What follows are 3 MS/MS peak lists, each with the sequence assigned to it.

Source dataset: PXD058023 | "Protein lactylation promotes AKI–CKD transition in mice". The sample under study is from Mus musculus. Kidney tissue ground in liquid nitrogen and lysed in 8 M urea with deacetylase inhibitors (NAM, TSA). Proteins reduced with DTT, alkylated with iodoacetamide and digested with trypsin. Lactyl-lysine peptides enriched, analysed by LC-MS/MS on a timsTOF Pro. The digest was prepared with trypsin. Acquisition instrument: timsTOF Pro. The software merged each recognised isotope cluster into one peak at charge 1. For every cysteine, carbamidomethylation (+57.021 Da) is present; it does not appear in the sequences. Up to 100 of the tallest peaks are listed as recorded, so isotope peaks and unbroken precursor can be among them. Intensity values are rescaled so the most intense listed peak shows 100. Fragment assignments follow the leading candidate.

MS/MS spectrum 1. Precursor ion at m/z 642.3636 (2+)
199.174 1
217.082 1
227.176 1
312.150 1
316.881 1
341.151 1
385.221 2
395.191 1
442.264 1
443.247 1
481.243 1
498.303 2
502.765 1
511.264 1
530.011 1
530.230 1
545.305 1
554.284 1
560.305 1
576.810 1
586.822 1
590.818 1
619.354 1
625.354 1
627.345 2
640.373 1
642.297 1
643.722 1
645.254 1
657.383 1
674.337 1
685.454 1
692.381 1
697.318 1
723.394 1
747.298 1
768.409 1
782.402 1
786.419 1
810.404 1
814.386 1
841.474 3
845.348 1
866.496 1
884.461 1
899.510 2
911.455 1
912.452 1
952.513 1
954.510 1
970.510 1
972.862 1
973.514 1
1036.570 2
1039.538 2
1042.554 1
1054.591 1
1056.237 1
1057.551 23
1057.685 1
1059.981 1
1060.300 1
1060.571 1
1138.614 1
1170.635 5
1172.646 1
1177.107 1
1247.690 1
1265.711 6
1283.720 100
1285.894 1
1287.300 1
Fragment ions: 385.221 y3 +HTK, 498.303 y4 +I, 627.345 y5 +E, 841.474 y6 +K[hydroxyisobutyryl], 970.510 y7 +E, 1057.551 y8 +S, 1170.635 y9 +L, 227.176 b2 +LL, 443.247 b4 +SE, 657.383 b5 +K[hydroxyisobutyryl], 786.419 b6 +E, 899.510 b7 +I, 1036.570 b8 +H, 952.513 y7-H2O, 1039.538 y8-H2O, 576.810 y9-H2O++, 768.409 b6-H2O, 560.305 b9-H2O++, 1283.720 prec, 481.243 int(EIHT)
Peptide call: LLSEK[hydroxyisobutyryl]EIHTK
Confidence: high
Mods: hydroxyisobutyrylation on K5; Calculated monoisotopic mass: 1282.7133 Da; Backbone bonds with an ion: 8 of 9; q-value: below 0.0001

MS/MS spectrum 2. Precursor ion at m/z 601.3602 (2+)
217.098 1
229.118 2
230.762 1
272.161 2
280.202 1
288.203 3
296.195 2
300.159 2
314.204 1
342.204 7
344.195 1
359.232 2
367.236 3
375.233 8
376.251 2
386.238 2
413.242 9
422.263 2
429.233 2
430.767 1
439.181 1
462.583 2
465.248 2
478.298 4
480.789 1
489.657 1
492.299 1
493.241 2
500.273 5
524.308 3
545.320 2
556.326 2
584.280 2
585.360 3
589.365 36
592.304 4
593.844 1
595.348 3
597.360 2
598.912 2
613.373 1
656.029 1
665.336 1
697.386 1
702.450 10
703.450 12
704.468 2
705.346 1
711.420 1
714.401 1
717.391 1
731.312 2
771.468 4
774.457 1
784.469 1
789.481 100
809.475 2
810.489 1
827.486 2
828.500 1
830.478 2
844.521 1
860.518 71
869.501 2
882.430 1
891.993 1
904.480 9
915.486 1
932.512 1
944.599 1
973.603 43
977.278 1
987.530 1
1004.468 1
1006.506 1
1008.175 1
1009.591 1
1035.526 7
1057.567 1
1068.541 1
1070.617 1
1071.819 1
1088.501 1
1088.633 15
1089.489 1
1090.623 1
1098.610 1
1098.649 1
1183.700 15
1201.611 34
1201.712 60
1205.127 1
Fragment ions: 288.203 y2 +IR, 375.233 y3 +S, 589.365 y4 +K[hydroxyisobutyryl], 702.450 y5 +L, 789.481 y6 +S, 860.518 y7 +A, 430.767 y7++, 973.603 y8 +L, 1088.633 y9 +D, 229.118 b2 +LD, 342.204 b3 +L, 413.242 b4 +A, 500.273 b5 +S, 827.486 b7 +LK[hydroxyisobutyryl], 771.468 y6-H2O, 386.238 y6-H2O++, 478.298 y8-H2O++, 1070.617 y9-H2O, 595.348 b6-H2O, 809.475 b7-H2O, 1009.591 b9-H2O, 314.204 a3, 1201.712 prec, 272.161 int(LAS)
Peptide call: LDLASLK[hydroxyisobutyryl]SIR
Confidence: high
Mods: hydroxyisobutyrylation on K7; Calculated monoisotopic mass: 1200.7078 Da; Backbone bonds with an ion: 8 of 9; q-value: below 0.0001

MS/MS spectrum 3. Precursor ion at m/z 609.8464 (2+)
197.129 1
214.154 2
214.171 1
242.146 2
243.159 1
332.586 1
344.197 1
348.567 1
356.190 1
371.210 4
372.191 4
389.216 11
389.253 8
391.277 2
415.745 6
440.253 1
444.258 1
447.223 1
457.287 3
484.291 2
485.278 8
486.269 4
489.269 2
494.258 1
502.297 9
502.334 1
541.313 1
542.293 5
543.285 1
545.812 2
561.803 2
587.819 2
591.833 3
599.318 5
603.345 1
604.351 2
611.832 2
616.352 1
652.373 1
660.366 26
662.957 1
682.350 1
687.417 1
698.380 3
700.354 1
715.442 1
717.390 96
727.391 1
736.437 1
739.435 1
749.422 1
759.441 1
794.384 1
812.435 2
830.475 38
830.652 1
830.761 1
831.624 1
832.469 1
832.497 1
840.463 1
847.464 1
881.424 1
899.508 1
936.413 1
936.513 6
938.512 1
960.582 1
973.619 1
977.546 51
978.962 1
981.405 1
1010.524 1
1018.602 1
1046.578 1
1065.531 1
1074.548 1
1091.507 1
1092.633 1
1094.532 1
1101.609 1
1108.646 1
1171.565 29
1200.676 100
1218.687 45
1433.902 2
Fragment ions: 389.253 y2 +K[hydroxyisobutyryl]R, 603.345 y4 +VD, 660.366 y5 +G, 717.390 y6 +G, 830.475 y7 +L, 415.745 y7++, 977.546 y8 +F, 489.269 y8++, 545.812 y9++ +I, 242.146 b2 +QI, 389.216 b3 +F, 502.297 b4 +L, 616.352 b6 +GG, 486.269 y3-H2O, 700.354 y6-NH3, 371.210 b3-H2O, 372.191 b3-NH3, 484.291 b4-H2O, 485.278 b4-NH3, 541.313 b5-H2O, 542.293 b5-NH3, 599.318 b6-NH3, 698.380 b7-NH3, 812.435 b8-H2O, 214.154 a2, 1218.687 prec
Peptide call: QIFLGGVDK[hydroxyisobutyryl]R
Confidence: high
Mods: hydroxyisobutyrylation on K9; Calculated monoisotopic mass: 1217.6768 Da; Backbone bonds with an ion: 7 of 9; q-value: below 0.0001